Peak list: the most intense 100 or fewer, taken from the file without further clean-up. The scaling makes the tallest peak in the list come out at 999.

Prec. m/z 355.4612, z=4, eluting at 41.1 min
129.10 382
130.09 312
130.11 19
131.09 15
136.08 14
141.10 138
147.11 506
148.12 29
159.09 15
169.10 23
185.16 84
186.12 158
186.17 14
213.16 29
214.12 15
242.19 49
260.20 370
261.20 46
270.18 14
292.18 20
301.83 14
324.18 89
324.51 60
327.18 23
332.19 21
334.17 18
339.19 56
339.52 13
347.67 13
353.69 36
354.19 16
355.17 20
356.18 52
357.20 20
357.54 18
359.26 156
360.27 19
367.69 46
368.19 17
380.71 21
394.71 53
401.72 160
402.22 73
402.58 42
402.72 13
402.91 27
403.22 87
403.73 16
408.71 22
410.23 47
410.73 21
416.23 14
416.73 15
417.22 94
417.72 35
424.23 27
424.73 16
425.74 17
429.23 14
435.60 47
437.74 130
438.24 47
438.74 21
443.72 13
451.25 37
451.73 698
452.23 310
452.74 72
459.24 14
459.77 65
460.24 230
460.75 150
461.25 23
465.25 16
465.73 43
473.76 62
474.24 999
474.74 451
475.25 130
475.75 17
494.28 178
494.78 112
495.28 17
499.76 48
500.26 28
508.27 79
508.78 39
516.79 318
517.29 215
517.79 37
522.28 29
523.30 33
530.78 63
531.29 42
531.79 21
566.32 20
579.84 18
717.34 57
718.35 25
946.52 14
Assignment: (cam)-GVGRRYSNIVLK (85%)
Calculated mass: 1417.8154 Da
Intensity explained: 49%
Bonds covered: 8 of 11
From protein: Small ribosomal subunit protein uS13 (LOC113493481, A0A2H4WW82)
Protein positions: 35-46
Precursor neutral mass: 1417.816 Da
Assigned peaks: 129.10 = y(1)-H2O | 130.09 = y(1)-NH3 | 130.11 = y(1)-H2O isotope | 131.09 = y(1)-NH3 isotope | 136.08 = Imm-Y | 147.11 = y(1) | 148.12 = y(1) isotope | 185.16 = internal IV-CO | 186.12 = a(2) | 186.17 = internal IV-CO isotope | 213.16 = internal IV | 214.12 = b(2) | 242.19 = y(2)-H2O | 260.20 = y(2) | 261.20 = y(2) isotope | 292.18 = b(5)++ | 359.26 = y(3) | 360.27 = y(3) isotope | 402.58 = y(10)+++ | 402.91 = y(10)+++ isotope | 408.71 = b(7)-NH3++ | 410.23 = y(7)-NH3++ | 410.73 = y(7)-NH3++ isotope | 417.22 = b(7)++ | 417.72 = b(7)++ isotope | 435.60 = y(11)+++ | 465.73 = b(8)-NH3++ | 474.24 = b(8)++ | 474.74 = b(8)++ isotope | 475.25 = b(8)++ 2nd isotope | 475.75 = b(8)++ 3rd isotope | 522.28 = b(9)-NH3++ | 530.78 = b(9)++

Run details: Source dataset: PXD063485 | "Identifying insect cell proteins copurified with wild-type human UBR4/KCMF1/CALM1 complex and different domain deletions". The sample was obtained from Trichoplusia ni. Enzymatic digestion was performed using trypsin. For these measurements the instrument was Orbitrap Exploris 480 and fragmentation was done by HCD.